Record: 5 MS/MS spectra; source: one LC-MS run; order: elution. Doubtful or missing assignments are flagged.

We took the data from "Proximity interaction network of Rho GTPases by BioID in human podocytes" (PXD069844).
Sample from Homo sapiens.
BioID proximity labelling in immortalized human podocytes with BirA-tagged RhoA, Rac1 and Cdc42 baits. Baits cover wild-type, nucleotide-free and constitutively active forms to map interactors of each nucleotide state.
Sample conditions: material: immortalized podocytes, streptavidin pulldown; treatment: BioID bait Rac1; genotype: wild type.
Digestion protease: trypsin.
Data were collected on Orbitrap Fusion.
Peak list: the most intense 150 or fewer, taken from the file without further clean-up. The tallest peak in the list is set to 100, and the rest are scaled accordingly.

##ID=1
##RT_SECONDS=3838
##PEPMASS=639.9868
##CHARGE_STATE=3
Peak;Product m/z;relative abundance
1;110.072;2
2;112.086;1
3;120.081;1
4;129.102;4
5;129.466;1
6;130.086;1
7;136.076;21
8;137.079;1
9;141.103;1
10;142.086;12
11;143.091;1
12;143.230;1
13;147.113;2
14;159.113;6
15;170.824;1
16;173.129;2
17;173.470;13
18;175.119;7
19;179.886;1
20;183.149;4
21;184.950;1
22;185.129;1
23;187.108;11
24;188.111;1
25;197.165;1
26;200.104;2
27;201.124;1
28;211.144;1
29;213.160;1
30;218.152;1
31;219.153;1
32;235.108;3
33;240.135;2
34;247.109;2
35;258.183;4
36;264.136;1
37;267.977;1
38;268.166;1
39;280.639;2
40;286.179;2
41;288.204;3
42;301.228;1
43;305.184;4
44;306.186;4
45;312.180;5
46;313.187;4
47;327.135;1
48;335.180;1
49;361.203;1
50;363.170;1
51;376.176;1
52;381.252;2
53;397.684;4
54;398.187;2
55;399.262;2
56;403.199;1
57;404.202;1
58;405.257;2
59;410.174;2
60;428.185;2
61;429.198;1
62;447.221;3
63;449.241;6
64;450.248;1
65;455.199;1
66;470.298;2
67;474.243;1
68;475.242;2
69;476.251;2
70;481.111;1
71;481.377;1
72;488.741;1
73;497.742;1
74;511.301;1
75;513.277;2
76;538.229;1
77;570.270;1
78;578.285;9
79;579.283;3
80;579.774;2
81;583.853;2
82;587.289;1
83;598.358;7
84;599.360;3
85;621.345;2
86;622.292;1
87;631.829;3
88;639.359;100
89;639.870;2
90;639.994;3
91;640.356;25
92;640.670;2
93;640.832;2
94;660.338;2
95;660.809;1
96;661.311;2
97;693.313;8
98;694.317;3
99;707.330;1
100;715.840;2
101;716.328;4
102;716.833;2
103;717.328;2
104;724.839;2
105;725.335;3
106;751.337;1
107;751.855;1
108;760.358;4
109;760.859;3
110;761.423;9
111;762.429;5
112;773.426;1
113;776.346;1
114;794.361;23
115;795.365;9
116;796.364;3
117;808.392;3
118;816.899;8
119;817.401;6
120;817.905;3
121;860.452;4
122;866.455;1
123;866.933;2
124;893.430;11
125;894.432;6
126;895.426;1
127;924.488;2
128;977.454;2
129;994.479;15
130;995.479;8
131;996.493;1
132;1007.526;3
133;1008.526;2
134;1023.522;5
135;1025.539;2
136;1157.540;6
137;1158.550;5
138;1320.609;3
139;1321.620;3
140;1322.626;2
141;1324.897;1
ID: K[Carboxymethyl]VLAQYYTVTDEHHR
Estimated confidence: likely, 75%
Alternatives: none close
Annotated peaks: Imm-H at 110.07, Imm-R-NH3 at 112.09, Imm-Y at 136.08, Imm-Y isotope at 137.08, a(1) at 159.11, TV-CO internal at 173.13, y(1) at 175.12, LA internal at 185.13, AQ internal at 200.10, TV internal at 201.12, VL internal at 213.16, a(2) at 258.18, b(2)-H2O at 268.17, y(4)-H2O++ at 280.64, b(2) at 286.18, y(2) at 312.18, LAQ internal at 313.19, YY internal at 327.14, AQY internal at 363.17, b(3)-H2O at 381.25, y(6)++ at 397.68, y(6)++ isotope at 398.19, b(3) at 399.26, YYT-H2O internal at 410.17, YYT internal at 428.19, y(7)++ at 447.22, y(3) at 449.24, y(3) isotope at 450.25, QYY internal at 455.20, b(4) at 470.30, LAQY internal at 476.25, y(8)-H2O++ at 488.74, y(8)++ at 497.74, b(8)++ at 513.28, y(9)-H2O++ at 570.27, y(4) at 578.29, y(4) isotope at 579.28, b(5) at 598.36, b(5) isotope at 599.36, parent+++ at 639.99, y(10)++ at 660.81, y(10)++ isotope at 661.31, y(5) at 693.31, y(5) isotope at 694.32, y(11)-H2O++ at 715.84, y(11)-NH3++ at 716.33, y(11)-NH3++ isotope at 716.83, y(11)++ at 724.84, y(11)++ isotope at 725.34, y(12)++ at 760.36, y(12)++ isotope at 760.86, b(6) at 761.42, b(6) isotope at 762.43, y(6)-H2O at 776.35, y(6) at 794.36, y(6) isotope at 795.37, y(6) 2nd isotope at 796.36, y(13)-NH3++ at 808.39, y(13)++ at 816.90, y(13)++ isotope at 817.40, y(13)++ 2nd isotope at 817.91, y(7) at 893.43, y(7) isotope at 894.43, b(7) at 924.49, y(8)-NH3 at 977.45, y(8) at 994.48, y(8) isotope at 995.48, b(8)-H2O at 1007.53, b(8)-H2O isotope at 1008.53, b(8) at 1025.54, y(9) at 1157.54, y(9) isotope at 1158.55, y(10) at 1320.61, y(10) isotope at 1321.62, y(10) 2nd isotope at 1322.63

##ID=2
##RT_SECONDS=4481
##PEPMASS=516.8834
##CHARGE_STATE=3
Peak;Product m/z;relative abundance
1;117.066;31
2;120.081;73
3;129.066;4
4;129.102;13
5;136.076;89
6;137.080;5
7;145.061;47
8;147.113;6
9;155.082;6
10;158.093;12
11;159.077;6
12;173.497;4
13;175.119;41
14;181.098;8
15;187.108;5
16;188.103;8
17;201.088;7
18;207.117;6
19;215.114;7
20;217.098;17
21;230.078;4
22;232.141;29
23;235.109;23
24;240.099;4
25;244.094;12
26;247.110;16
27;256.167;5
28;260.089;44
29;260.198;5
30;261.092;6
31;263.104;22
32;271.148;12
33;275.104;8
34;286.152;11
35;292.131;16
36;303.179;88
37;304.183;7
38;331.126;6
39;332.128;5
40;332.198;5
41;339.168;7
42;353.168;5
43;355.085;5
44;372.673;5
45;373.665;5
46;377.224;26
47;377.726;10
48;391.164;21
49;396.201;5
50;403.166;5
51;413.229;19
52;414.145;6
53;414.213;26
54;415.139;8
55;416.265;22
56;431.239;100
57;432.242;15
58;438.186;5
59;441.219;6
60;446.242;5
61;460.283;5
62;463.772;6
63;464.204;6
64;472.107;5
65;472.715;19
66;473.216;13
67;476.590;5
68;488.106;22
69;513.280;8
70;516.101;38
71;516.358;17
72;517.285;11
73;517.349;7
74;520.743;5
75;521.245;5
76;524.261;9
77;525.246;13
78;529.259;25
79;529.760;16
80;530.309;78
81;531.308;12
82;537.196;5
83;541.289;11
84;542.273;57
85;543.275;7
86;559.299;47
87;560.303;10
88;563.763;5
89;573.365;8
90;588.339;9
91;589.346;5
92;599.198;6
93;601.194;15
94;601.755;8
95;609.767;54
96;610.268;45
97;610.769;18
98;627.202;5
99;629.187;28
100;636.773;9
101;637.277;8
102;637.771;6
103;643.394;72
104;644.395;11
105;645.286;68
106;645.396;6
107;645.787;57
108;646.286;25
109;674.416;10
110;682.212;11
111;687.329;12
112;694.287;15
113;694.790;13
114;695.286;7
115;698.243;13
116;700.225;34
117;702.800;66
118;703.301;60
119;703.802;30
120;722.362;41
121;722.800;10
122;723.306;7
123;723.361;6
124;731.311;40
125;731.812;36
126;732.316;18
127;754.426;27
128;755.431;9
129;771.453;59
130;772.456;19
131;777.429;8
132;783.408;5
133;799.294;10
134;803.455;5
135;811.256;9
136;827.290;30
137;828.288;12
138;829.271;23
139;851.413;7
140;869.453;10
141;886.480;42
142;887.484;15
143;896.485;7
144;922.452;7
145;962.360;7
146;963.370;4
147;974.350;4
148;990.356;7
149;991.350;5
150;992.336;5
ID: no confident match

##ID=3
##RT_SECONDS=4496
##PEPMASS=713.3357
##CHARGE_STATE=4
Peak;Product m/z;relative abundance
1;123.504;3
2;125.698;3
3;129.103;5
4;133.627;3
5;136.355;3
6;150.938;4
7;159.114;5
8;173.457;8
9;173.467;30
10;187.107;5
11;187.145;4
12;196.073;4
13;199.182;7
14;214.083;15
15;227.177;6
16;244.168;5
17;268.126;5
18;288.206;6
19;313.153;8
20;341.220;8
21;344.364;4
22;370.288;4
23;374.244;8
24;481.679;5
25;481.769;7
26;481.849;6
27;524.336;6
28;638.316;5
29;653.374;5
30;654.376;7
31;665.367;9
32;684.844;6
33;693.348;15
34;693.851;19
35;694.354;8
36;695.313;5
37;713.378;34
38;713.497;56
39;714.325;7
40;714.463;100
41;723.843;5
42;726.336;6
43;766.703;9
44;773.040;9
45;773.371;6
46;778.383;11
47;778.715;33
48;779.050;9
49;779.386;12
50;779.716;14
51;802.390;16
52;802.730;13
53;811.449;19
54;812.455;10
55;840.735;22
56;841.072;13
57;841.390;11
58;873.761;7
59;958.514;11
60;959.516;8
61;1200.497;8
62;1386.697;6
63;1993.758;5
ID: GSSVDAPPRPC[Carboxymethyl]HTTPDSQFGTEHVLR isolated at M+1
Estimated confidence: very likely, 85%
Alternatives: none close
Elemental formula: C120H185N37O42S
Annotated peaks: b(3)-H2O at 214.08, y(2) at 288.21, b(4)-H2O at 313.15, y(4) at 524.34, y(5) at 653.37, y(5) isotope at 654.38, y(12)-NH3++ at 684.84, y(12)++ at 693.35, y(12)++ isotope at 693.85, y(12)++ 2nd isotope at 694.35, b(14)-H2O++ at 723.84, y(20)+++ at 778.38, y(20)+++ isotope at 778.72, y(20)+++ 2nd isotope at 779.05, y(20)+++ 3rd isotope at 779.39, y(7) at 811.45, y(7) isotope at 812.46, y(8) at 958.51, y(8) isotope at 959.52

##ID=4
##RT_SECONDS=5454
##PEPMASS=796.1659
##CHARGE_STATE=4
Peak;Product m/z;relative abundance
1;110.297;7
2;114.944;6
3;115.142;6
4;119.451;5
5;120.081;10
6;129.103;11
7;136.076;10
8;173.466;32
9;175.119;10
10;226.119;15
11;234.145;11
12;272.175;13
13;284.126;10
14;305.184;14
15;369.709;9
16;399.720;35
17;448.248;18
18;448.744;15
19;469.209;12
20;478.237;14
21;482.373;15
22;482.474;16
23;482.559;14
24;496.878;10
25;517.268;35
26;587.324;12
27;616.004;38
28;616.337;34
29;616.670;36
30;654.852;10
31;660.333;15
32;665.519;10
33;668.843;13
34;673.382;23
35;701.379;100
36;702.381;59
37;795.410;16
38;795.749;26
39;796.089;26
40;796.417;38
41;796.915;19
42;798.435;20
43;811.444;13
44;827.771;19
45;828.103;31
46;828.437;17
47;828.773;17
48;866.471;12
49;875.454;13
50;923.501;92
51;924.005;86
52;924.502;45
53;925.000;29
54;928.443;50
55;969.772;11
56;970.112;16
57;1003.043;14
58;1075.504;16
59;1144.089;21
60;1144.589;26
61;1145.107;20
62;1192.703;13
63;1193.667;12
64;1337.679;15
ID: TARPFGAPPPADSAPQQN[Deamidated]GQPLRPLVPDASK
Estimated confidence: likely, 80%
Alternatives: none close
Annotated peaks: Imm-F at 120.08, y(1)-H2O at 129.10, PQ internal at 226.12, y(2) at 234.15, PAD internal at 284.13, y(3) at 305.18, b(8)++ at 399.72, b(9)++ at 448.25, PQQN[Deamidated] internal at 469.21, PPPAD internal at 478.24, y(5) at 517.27, y(17)+++ at 616.00, y(17)+++ isotope at 616.34, y(17)+++ 2nd isotope at 616.67, b(14)-NH3++ at 660.33, b(14)++ at 668.84, a(7) at 673.38, b(7) at 701.38, b(7) isotope at 702.38, b(8) at 798.44, y(24)+++ at 827.77, y(24)+++ isotope at 828.10, y(24)+++ 2nd isotope at 828.44, y(24)+++ 3rd isotope at 828.77, y(16)-NH3++ at 866.47, y(17)++ at 923.50, y(17)++ isotope at 924.01, y(17)++ 2nd isotope at 924.50, y(17)++ 3rd isotope at 925.00, y(22)++ at 1144.09, y(22)++ isotope at 1144.59, y(11) at 1192.70

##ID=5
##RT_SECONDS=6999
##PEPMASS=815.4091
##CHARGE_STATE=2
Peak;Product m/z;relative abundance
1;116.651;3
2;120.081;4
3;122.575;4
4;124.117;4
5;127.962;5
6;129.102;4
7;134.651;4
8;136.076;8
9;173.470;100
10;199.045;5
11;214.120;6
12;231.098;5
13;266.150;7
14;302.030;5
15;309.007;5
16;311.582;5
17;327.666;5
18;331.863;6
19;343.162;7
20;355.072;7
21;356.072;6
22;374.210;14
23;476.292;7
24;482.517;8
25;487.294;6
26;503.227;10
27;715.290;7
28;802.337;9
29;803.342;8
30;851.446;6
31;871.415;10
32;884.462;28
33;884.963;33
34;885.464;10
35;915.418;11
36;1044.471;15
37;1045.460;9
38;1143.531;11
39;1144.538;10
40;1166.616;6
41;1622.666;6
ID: LPYLVELSPDGSD[Dehydrated]SR
Estimated confidence: toss-up, 40%
Alternatives: LPYLVELSPDGS[Dehydrated]DSR [long shot, 20%]; LPYLVELSPDGSDS[Dehydrated]R [long shot, 20%]
These differ only in where the modification sits.
Annotated peaks for the leading candidate: Imm-Y at 136.08, b(3) at 374.21, b(4) at 487.29, y(5) at 503.23, y(7) at 715.29, y(8) at 802.34, y(8) isotope at 803.34, y(9) at 915.42, y(10) at 1044.47, y(11) at 1143.53, y(11) isotope at 1144.54, b(11)-H2O at 1166.62